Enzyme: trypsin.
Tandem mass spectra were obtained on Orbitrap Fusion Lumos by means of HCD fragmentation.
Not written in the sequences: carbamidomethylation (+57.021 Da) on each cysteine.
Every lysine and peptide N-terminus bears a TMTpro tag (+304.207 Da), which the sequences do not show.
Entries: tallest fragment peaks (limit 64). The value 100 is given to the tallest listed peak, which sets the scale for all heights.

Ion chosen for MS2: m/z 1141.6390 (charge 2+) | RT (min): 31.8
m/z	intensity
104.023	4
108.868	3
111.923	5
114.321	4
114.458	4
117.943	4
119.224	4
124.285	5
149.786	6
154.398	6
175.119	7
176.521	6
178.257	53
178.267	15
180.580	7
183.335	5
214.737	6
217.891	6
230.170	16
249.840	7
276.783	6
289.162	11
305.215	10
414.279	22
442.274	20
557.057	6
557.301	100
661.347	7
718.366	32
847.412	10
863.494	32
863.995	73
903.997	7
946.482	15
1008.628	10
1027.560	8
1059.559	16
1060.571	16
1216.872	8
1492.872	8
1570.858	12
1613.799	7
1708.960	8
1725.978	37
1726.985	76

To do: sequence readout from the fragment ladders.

The precursor is at m/z 1141.6390, its charge is 2+, and its neutral mass is 2281.263 Da.

In the y series, reading runs from the C-terminus and begins at water plus a proton (19.018):
y1 175.119: +156.101 = R
y(n) 289.162: +114.043 = a gap consistent with N, or G + G
y(n) 661.347: +372.185 = a gap (residues unknown)
y(n) 718.366: +57.019 = G
y(n) 847.412: +129.046 = E
y(n) 946.482: +99.070 = V
y(n) 1059.559: +113.077 = L/I
y(n) 1725.978: +666.419 = a gap (residues unknown)
Last y ion to whole peptide (MH+): 556.29 = a gap, perhaps D + H, after taking off the terminal +304.21

Stepping through the b ions from the N-terminus, beginning from a proton (1.007):
b1 442.274: +441.267 = H with the terminal +304.21
b2 557.301: +115.027 = D

These singly charged ions give only part of the sequence: HD[gap 666.419]LVEG[gap 372.185][gap 114.043]R. L is written for L/I.

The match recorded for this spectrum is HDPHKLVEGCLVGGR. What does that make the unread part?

PHK(tmtpro) weighs 666.414, for the gap of 666.419.
C(cam)LV weighs 372.183, for the gap of 372.185.
GG weighs 114.043, for the gap of 114.043.
Whole peptide: calculated 2281.261 Da, measured 2281.263.

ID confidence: almost certain
Identified fragments: 175.12: y1, 289.16: y3, 305.22: intact tag, 414.28: a1, 442.27: b1, 557.30: b2, 661.35: y6, 718.37: y7, 847.41: y8, 863.49: y13 2+, 946.48: y9, 1059.56: y10, 1060.57: y10 M+1, 1708.96: y13-NH3, 1725.98: y13